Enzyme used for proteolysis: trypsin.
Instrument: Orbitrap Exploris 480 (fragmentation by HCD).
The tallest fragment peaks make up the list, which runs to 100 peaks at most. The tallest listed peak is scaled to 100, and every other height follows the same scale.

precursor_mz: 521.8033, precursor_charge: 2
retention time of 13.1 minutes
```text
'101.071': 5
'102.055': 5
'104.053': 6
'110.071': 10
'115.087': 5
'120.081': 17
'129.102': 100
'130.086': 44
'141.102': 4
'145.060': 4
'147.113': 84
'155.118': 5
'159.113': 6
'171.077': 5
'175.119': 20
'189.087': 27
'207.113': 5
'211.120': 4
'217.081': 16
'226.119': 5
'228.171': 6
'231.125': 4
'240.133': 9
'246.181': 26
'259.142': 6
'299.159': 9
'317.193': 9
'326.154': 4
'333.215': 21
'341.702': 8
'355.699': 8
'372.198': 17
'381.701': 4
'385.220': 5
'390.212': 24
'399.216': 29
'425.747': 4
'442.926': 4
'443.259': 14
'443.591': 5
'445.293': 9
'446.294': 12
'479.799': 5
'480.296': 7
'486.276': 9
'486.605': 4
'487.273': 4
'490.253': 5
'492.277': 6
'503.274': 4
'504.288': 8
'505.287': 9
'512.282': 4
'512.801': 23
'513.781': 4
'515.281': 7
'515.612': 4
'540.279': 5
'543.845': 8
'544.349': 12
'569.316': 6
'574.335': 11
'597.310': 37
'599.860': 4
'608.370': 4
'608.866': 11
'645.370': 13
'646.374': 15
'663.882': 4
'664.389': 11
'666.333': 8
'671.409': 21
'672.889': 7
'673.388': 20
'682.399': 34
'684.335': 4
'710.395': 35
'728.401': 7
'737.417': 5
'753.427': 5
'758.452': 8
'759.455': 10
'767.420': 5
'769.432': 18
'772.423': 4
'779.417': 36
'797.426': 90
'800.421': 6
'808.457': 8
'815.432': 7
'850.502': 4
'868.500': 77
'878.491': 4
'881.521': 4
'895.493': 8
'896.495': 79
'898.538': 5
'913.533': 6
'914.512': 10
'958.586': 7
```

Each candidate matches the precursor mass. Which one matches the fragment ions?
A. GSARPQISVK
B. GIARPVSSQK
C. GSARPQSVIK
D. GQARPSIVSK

Pick A, GSARPQISVK. Matches (b and y ions) = 15 for A, 2 for B, 10 for C and 8 for D.

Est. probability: 99%
What each peak is:
  147.113 y1
  246.181 y2
  333.215 y3
  446.294 y4
  671.409 y6
  898.538 y8
  145.060 b2
  372.198 b4
  597.310 b6
  299.159 b6^2
  710.395 b7
  355.699 b7^2
  797.426 b8
  399.216 b8^2
  896.495 b9
  129.102 y1-18
  130.086 y1-17
  228.171 y2-18
  881.521 y8-17
  779.417 b8-18
  390.212 b8-18^2
  878.491 b9-18
  569.316 a6
  682.399 a7
  769.432 a8
  868.500 a9
  512.801 parent-18^2
  226.119 int. PQ
  101.071 immonium Q